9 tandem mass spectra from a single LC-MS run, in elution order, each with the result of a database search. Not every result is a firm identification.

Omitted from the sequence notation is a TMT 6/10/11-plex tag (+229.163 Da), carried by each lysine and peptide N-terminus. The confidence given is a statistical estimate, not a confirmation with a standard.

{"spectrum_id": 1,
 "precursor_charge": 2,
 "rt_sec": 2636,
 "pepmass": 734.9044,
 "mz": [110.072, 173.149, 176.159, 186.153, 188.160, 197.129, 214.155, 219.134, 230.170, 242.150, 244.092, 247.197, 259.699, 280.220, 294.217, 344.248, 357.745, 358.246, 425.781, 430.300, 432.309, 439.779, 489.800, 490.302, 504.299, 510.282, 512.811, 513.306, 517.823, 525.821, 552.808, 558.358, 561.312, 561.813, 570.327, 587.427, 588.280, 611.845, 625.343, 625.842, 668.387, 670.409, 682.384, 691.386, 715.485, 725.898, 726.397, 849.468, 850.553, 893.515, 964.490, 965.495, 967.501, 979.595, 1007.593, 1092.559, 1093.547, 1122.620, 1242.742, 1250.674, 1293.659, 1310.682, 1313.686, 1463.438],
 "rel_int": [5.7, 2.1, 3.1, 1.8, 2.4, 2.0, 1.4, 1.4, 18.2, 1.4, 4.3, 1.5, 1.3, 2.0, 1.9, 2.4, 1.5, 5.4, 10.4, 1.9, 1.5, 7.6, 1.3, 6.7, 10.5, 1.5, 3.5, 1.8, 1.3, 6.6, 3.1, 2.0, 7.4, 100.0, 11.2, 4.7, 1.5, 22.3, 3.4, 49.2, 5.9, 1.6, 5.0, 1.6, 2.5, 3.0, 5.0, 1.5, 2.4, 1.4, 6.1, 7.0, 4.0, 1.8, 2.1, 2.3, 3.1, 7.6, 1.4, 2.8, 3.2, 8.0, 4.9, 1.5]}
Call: KQYEDQLS (prob. 0.80) or anything else (prob. 0.20)
Ions assigned: 214.16 int QL-CO; 219.13 y2; 230.17 cleaved tag; 242.15 int QL; 244.09 int DQ; 504.30 b4²⁺; 552.81 b5-H2O²⁺; 561.81 b5²⁺; 587.43 b1; 625.84 b6²⁺; 682.38 b7²⁺; 715.49 b2; 725.90 prec-H2O²⁺; 726.40 prec-NH3²⁺; 850.55 a3; 979.60 a4; 1007.59 b4; 1122.62 b5; 1250.67 b6

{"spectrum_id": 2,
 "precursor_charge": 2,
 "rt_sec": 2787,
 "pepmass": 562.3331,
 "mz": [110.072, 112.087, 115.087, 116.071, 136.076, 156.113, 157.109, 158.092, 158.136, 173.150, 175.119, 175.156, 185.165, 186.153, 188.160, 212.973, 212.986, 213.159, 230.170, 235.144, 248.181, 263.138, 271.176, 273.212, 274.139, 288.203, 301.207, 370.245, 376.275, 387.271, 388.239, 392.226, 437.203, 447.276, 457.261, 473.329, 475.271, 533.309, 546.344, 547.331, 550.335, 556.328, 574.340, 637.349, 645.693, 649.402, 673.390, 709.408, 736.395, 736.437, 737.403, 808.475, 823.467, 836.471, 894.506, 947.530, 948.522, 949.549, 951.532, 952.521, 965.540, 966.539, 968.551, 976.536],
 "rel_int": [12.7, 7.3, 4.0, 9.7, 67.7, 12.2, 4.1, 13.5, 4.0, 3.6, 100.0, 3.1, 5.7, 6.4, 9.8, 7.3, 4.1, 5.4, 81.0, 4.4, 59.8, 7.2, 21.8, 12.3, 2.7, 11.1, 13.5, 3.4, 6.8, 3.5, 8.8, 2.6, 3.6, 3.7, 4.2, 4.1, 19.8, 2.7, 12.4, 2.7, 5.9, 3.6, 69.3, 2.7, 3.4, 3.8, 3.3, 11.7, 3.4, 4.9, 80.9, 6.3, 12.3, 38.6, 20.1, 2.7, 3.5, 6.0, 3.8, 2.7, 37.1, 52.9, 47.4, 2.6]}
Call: ASSVYVIR (prob. 0.99)
Calculated monoisotopic mass: 1122.6600 Da | Bonds covered: 7 of 7 | From protein: Obscurin (OBSCN, A0A9L0SKN7) | Residues the ladder does not order: none
Ions assigned: 112.09 immonium R-NH3; 136.08 immonium Y; 157.11 y1-H2O; 158.09 y1-NH3; 175.12 y1; 185.17 int VI-CO; 213.16 int VI; 230.17 cleaved tag; 235.14 int VY-CO; 263.14 int VY; 271.18 y2-NH3; 273.21 a1; 274.14 int SSV; 288.20 y2; 301.21 b1; 370.25 y3-NH3; 387.27 y3; 388.24 b2; 437.20 int SSVY; 447.28 a3; 457.26 b3-H2O; 475.27 b3; 533.31 y4-NH3; 546.34 a4; 550.34 y4; 556.33 b4-H2O; 574.34 b4; 649.40 y5; 709.41 a5; 736.44 y6; 737.40 b5; 808.48 a6; 823.47 y7; 836.47 b6; 949.55 b7

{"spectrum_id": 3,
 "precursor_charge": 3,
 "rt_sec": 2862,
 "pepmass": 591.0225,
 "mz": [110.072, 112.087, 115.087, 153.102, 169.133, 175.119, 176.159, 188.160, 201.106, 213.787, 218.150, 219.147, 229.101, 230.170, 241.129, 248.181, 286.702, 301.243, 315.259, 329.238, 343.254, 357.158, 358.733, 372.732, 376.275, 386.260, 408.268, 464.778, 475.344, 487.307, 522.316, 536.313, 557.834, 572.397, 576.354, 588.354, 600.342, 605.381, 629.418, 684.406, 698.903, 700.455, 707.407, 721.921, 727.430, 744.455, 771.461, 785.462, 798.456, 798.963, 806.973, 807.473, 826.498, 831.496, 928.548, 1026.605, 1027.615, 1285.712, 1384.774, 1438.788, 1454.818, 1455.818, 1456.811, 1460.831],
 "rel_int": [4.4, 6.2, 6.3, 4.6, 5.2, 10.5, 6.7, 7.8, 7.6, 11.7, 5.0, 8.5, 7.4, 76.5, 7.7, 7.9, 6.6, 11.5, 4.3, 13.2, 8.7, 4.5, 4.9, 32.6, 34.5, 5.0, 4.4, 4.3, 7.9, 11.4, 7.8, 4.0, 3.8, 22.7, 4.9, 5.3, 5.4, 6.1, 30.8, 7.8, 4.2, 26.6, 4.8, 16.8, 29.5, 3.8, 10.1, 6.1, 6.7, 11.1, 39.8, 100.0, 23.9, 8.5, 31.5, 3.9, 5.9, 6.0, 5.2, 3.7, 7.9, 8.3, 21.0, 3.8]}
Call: VGTTRVPMAGPVK (prob. 0.99)
Calculated monoisotopic mass: 1770.0592 Da | Bonds covered: 12 of 12 | From protein: Calcium-transporting ATPase (ATP2A1, A0A5F5PZQ9) | Residues the ladder does not order: none
Ions assigned: 112.09 immonium R-NH3; 201.11 int PM-CO; 229.10 int PM; 230.17 cleaved tag; 286.70 y3²⁺; 301.24 a1; 329.24 b1; 357.16 int PMAG; 372.73 b5²⁺; 376.28 y1; 386.26 b2; 464.78 y7²⁺; 475.34 y2; 487.31 b3; 536.31 b8²⁺; 572.40 y3; 588.35 b4; 600.34 b10²⁺; 629.42 y4; 684.41 y11-H2O²⁺; 700.46 y5; 721.92 y12²⁺; 727.43 b5-NH3; 744.46 b5; 826.50 b6-NH3; 831.50 y6; 928.55 y7; 1027.62 y8

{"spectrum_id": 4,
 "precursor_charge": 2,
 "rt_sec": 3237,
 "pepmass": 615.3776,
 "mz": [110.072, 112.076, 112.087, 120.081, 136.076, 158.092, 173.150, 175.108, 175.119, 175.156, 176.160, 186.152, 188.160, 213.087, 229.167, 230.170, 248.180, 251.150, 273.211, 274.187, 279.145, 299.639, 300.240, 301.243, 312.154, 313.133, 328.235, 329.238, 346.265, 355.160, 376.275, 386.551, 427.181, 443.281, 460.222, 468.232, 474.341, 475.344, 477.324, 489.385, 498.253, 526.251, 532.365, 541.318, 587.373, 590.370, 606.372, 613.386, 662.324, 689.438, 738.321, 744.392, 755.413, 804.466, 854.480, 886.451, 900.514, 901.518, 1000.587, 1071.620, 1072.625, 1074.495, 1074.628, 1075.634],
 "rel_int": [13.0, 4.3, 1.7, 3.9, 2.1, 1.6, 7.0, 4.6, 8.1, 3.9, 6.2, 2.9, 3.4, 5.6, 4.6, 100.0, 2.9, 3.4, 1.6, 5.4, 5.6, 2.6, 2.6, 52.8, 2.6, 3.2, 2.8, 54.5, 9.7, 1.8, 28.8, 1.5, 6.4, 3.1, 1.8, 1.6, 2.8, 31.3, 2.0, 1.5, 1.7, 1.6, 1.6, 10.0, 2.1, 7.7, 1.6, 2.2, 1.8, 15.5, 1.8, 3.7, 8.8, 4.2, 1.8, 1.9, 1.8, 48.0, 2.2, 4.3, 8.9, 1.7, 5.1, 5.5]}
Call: VPDVDVK (prob. 0.99)
Calculated monoisotopic mass: 1228.7433 Da | Bonds covered: 6 of 6 | From protein: AHNAK nucleoprotein (AHNAK, A0A3Q2HJF2) | Residues the ladder does not order: none
Ions assigned: 213.09 int PD; 230.17 cleaved tag; 301.24 a1; 312.15 int PDV; 329.24 b1; 376.28 y1; 427.18 int PDVD; 475.34 y2; 526.25 int PDVDV; 541.32 b3; 590.37 y3; 606.37 prec-H2O²⁺; 689.44 y4; 755.41 b5; 804.47 y5; 854.48 b6; 901.52 y6

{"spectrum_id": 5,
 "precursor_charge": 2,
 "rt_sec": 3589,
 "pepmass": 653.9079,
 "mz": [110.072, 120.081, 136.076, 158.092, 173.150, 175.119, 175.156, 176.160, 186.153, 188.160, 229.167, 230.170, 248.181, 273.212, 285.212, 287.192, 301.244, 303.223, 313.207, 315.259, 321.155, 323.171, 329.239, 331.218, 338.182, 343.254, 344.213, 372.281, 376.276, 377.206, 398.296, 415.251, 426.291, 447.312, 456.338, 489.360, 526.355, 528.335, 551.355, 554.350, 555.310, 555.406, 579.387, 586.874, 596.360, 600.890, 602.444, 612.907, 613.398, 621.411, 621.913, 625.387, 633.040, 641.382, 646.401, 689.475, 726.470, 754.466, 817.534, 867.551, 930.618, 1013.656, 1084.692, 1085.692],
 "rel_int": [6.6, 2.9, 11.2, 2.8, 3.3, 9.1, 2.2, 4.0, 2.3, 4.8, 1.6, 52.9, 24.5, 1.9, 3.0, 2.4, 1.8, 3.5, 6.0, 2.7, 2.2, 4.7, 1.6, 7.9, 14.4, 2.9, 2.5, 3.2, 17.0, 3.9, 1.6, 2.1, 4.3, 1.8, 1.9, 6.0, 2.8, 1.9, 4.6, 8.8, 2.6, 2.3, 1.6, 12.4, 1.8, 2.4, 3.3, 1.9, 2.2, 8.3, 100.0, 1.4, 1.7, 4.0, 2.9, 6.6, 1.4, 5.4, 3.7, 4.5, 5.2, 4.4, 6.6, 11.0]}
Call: M[Oxidation]LQSLIK (prob. 0.90)
Calculated monoisotopic mass: 1305.8096 Da | Bonds covered: 6 of 6 | From protein: ATP synthase membrane subunit 6.8PL (A0A9L0SF58) | Residues the ladder does not order: none
Ions assigned: 230.17 cleaved tag; 376.28 y1; 377.21 b1; 426.29 b2-CH4SO; 489.36 y2; 554.35 b3-CH4SO; 602.44 y3; 621.91 prec-CH4SO²⁺; 641.38 b4-CH4SO; 689.48 y4; 754.47 b5-CH4SO; 817.53 y5; 867.55 b6-CH4SO; 930.62 y6

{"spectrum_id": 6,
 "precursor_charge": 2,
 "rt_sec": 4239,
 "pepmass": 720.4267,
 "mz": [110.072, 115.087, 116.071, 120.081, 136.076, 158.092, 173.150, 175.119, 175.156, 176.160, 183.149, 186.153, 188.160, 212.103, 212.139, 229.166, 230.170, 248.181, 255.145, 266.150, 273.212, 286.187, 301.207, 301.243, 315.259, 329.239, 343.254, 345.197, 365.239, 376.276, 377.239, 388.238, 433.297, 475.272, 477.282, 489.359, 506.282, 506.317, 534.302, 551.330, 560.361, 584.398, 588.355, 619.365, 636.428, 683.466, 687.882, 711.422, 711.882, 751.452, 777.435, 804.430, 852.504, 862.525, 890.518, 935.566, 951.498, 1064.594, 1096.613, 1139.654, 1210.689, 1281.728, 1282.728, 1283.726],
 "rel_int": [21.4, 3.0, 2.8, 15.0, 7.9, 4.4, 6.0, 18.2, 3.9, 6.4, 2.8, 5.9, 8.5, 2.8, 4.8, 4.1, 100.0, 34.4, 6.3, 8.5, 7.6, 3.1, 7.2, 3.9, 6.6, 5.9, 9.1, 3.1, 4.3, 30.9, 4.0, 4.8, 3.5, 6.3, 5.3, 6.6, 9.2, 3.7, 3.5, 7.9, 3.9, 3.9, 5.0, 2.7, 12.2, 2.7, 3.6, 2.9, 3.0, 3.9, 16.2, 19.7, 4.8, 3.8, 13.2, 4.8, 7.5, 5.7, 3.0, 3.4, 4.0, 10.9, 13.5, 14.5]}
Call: ASSLTDFIK (prob. 0.99)
Calculated monoisotopic mass: 1438.8437 Da | Bonds covered: 8 of 8 | From protein: Laminin subunit alpha-2 (LAMA2, A0A9L0S8T8) | Residues the ladder does not order: none
Ions assigned: 120.08 immonium F; 230.17 cleaved tag; 273.21 a1; 301.21 b1; 376.28 y1; 388.24 b2; 475.27 b3; 489.36 y2; 560.36 a4; 588.36 b4; 636.43 y3; 711.42 prec-H2O²⁺; 751.45 y4; 804.43 b6; 852.50 y5; 951.50 b7; 1139.65 y8

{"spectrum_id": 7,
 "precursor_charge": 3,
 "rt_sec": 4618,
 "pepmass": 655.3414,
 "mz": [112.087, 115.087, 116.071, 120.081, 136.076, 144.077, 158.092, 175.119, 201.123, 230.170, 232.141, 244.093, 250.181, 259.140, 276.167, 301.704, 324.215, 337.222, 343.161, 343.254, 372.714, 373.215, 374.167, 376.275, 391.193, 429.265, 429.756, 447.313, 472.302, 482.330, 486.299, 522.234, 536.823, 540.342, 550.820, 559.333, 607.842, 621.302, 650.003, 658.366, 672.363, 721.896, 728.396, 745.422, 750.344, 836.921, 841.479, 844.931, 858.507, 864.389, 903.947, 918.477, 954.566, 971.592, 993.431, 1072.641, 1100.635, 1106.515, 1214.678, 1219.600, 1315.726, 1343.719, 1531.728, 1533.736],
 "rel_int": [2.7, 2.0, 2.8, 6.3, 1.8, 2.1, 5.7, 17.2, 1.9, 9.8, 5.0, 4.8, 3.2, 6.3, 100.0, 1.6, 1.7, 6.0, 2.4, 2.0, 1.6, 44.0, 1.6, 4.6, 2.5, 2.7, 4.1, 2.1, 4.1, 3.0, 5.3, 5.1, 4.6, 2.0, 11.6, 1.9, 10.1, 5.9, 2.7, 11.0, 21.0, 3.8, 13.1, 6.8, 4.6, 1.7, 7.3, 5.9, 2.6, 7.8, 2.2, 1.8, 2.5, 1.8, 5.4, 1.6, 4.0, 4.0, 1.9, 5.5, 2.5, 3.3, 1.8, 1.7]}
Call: IRMDILENEVMDTR (prob. 0.99)
Calculated monoisotopic mass: 1963.0070 Da | Bonds covered: 12 of 13 | Residues the ladder does not order: M3-D4
Ions assigned: 112.09 immonium R-NH3; 158.09 y1-NH3; 175.12 y1; 230.17 cleaved tag; 244.09 int EN; 250.18 b2²⁺; 259.14 y2-NH3; 276.17 y2; 343.16 int NEV; 343.25 b1; 373.22 b4²⁺; 374.17 y3-NH3; 391.19 y3; 429.76 b5²⁺; 482.33 b2-NH3; 486.30 b6²⁺; 522.23 y4; 550.82 b7²⁺; 607.84 b8²⁺; 621.30 y5; 672.36 b9²⁺; 721.90 b10²⁺; 728.40 b4-NH3; 745.42 b4; 750.34 y6; 841.48 b5-NH3; 844.93 b12²⁺; 858.51 b5; 864.39 y7; 954.57 b6-NH3; 971.59 b6; 993.43 y8; 1072.64 a7; 1100.64 b7; 1106.52 y9; 1214.68 b8; 1219.60 y10; 1315.73 a9; 1343.72 b9

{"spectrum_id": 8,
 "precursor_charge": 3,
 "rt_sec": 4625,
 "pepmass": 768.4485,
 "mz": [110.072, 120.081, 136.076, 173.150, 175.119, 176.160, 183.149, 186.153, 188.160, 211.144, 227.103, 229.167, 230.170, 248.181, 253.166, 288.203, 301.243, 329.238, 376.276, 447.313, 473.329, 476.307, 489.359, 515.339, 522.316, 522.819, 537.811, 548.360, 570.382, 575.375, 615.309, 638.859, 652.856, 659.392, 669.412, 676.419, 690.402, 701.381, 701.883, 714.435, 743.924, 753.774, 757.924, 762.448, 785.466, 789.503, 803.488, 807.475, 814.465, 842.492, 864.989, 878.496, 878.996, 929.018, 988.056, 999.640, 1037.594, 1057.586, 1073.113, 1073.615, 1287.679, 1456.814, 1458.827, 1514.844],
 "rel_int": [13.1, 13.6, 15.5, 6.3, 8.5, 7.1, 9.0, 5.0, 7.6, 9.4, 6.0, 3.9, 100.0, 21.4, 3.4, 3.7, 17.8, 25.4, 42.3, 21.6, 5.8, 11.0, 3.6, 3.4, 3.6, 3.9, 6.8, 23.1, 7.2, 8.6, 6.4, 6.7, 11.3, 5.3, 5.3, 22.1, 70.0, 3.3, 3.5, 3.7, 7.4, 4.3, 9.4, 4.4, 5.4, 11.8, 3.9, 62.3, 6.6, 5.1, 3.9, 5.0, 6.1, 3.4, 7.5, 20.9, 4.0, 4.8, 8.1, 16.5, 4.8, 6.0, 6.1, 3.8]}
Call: VFVDIRDTEPLIQTAK (prob. 0.99)
Calculated monoisotopic mass: 2302.3302 Da | Bonds covered: 13 of 15 | From protein: T-complex protein 1 subunit epsilon (CCT5, F6UH83) | Residues the ladder does not order: R6-D7, T8-E9
Ions assigned: 120.08 immonium F; 183.15 int PL-CO; 211.14 int PL; 227.10 int EP; 230.17 cleaved tag; 301.24 a1; 329.24 b1; 376.28 y1; 447.31 y2; 476.31 b2; 537.81 b7²⁺; 548.36 y3; 575.38 b3; 652.86 b9²⁺; 659.39 y4-NH3; 676.42 y4; 690.40 b4; 701.38 b10²⁺; 701.88 b10²⁺ iso1; 757.92 b11²⁺; 762.45 prec-H2O³⁺; 789.50 y5; 803.49 b5; 807.48 y12²⁺; 814.47 b12²⁺; 864.99 y13²⁺; 878.50 b13²⁺; 879.00 b13²⁺ iso1; 929.02 b14²⁺; 988.06 y15²⁺; 999.64 y7; 1057.59 b7-NH3; 1287.68 b9-NH3; 1514.84 b11

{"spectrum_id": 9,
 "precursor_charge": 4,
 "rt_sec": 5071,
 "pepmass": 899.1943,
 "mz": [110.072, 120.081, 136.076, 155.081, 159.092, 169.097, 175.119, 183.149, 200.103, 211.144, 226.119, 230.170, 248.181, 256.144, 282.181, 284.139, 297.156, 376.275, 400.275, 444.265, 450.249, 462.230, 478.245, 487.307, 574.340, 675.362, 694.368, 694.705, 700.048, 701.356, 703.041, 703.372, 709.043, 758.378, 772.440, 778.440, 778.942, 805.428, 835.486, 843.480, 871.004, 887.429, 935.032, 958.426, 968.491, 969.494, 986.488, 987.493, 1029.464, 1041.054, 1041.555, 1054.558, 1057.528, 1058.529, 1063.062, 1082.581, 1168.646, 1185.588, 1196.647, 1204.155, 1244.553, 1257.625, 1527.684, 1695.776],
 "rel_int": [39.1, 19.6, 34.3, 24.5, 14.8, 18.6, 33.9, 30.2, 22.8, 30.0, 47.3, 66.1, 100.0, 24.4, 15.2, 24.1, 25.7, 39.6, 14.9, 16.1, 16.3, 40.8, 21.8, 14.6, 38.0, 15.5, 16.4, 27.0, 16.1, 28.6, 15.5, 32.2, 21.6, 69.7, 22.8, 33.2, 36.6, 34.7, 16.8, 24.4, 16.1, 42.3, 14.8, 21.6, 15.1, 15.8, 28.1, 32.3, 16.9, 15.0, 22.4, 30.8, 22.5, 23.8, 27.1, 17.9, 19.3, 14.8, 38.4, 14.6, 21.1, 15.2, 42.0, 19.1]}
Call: AVSSPTAGPAQPPPWPQPAPWSQAAFYDASER (prob. 0.90)
Calculated monoisotopic mass: 3592.7578 Da | Bonds covered: 13 of 31 | From protein: Synaptopodin-2 (SYNPO2, F6QCJ5) | Residues the ladder does not order: A1-V2, P5-T6, G8-Q11, P12-Q17, P18-A19, P20-W21, S22-Q23, A25-D28, A29-E31
Ions assigned: 120.08 immonium F; 136.08 immonium Y; 159.09 immonium W; 175.12 y1; 226.12 int AGP; 230.17 cleaved tag; 297.16 int PAQ; 400.28 b2; 462.23 y4; 478.25 int PPPW; 487.31 b3; 574.34 b4; 772.44 b6; 843.48 b7; 958.43 y8; 1029.46 y9; 1168.65 a11; 1196.65 b11; 1244.55 y11; 1527.68 y13; 1695.78 y15

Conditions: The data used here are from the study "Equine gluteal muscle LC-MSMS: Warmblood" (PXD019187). Material from Equus caballus was analysed. Snap-frozen gluteal muscle in RIPA buffer; FASP trypsin digest; C18 desalting; TMT10 labelling, pooled; OFFGEL fractionation into 12 fractions; EASY-nLC 1200 C18 nano-LC; Q Exactive HF-X, top 20 HCD. Recorded for this sample: strain: Warmblood; material: gluteus medius muscle; mixed groups: myofibrillar myopathy and control horses in one TMT10 set; extract: RIPA buffer protein extract, tryptic peptides. The digestion used trypsin.